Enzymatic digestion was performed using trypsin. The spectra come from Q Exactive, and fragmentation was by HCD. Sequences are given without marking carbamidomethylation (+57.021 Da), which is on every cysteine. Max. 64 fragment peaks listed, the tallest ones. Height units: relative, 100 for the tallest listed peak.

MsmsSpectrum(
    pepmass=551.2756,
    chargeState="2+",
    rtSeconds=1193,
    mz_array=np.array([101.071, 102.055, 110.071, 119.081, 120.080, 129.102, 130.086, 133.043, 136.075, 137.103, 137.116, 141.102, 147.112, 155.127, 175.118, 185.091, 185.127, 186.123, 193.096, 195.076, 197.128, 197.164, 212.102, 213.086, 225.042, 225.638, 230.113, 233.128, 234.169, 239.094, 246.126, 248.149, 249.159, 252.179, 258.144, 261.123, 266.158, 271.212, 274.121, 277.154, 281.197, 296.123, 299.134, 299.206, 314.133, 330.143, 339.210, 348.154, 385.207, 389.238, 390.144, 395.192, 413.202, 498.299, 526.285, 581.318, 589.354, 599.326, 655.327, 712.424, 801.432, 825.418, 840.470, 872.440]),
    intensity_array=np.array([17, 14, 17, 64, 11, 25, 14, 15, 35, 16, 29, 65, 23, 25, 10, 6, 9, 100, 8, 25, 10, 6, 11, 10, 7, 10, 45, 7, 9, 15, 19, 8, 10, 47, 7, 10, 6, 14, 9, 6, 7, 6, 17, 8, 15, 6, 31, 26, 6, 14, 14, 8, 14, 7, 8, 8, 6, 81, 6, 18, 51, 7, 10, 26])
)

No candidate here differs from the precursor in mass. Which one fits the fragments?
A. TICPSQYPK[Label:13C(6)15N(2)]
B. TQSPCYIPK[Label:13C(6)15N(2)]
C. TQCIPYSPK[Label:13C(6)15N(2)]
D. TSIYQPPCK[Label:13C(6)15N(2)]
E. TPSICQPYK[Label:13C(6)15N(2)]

TQCIPYSPK[Label:13C(6)15N(2)], listed as C.

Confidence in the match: 99%
Peak assignments: 101.07 imm Q, 133.04 imm C(cam), 136.08 imm Y, 137.12 y1-H2O, 155.13 y1, 212.10 b2-H2O, 213.09 b2-NH3, 230.11 b2, 234.17 y2-H2O, 252.18 y2, 330.14 internal-PYS-H2O, 339.21 y3, 348.15 internal-PYS, 390.14 b3, 581.32 y5-H2O, 599.33 y5, 872.44 y7